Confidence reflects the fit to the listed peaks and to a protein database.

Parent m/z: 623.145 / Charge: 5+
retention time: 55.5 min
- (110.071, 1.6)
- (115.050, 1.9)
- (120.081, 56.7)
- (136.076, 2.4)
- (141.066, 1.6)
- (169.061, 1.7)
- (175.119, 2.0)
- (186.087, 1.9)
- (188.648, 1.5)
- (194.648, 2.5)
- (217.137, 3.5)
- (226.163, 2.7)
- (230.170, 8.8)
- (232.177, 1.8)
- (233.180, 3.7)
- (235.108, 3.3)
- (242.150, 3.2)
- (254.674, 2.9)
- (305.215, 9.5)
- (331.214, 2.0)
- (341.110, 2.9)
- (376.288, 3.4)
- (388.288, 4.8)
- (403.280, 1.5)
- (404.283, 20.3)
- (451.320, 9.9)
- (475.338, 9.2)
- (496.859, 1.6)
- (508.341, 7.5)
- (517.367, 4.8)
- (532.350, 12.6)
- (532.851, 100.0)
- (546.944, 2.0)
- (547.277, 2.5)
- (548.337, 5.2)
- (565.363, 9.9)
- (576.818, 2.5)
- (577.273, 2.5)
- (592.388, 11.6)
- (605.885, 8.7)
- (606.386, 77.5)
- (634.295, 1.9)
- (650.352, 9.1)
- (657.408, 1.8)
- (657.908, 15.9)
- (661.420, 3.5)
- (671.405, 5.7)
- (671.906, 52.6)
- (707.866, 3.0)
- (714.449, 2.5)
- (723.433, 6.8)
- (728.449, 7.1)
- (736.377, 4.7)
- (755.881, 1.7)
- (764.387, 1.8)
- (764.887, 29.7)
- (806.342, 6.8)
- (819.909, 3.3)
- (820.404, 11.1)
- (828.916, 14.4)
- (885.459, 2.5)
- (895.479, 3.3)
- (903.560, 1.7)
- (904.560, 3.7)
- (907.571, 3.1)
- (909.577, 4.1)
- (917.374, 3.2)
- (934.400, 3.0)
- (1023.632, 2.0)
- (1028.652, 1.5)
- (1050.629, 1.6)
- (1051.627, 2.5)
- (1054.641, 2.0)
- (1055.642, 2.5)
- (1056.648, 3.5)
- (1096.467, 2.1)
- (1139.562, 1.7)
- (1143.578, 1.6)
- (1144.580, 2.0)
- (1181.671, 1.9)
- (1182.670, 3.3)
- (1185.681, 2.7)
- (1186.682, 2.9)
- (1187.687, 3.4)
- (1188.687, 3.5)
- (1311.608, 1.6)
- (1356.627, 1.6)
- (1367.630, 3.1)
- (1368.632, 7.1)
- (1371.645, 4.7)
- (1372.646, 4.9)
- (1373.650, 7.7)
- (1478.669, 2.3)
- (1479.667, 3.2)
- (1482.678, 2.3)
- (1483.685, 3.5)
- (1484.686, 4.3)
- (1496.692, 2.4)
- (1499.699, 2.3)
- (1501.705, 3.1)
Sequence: [+304.2071]-VIK[+304.2071]DFMIQGGDFTRGDGTGGK[+304.2071] 99%
Mods: a TMTpro tag on the N-terminus, a TMTpro tag on K3 and a TMTpro tag on K21; Share of listed intensity explained: 67%; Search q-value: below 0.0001; From protein: Peptidyl-prolyl cis-trans isomerase B (PPIB, P23284); Residues whose order the peaks leave open: T13-R14, G15-D16, G17-T18
Peak assignments: b4++ (532.851) | b5++ (606.386) | immonium F (120.081) | b6++ (671.906) | y13++ (764.887) | b1 (404.283) | y14++ (828.916) | y14-NH3++ (820.404) | y3 (565.363) | y1 (451.320) | tag ion (305.215) | b3++ (475.338) | y10++ (650.352) | y2 (508.341) | b7++ (728.449) | y5 (723.433) | y3-NH3 (548.337) | b2 (517.367) | y12++ (736.377) | IK[+304.2071]D internal (661.420) | a1 (376.288) | y7 (895.479) | y14-H2O++ (819.909) | IQ internal (242.150) | y11++ (707.866) | y2++ (254.674) | y1++ (226.163) | y9++ (576.818) | y15++ (885.459) | GG internal (115.050) | QG internal (186.087) | y13-H2O++ (755.881)

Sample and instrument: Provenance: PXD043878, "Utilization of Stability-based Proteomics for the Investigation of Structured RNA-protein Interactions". This sample is of Homo sapiens origin. Protein cleavage by trypsin. The spectra come from Orbitrap Exploris 480, and fragmentation was by HCD.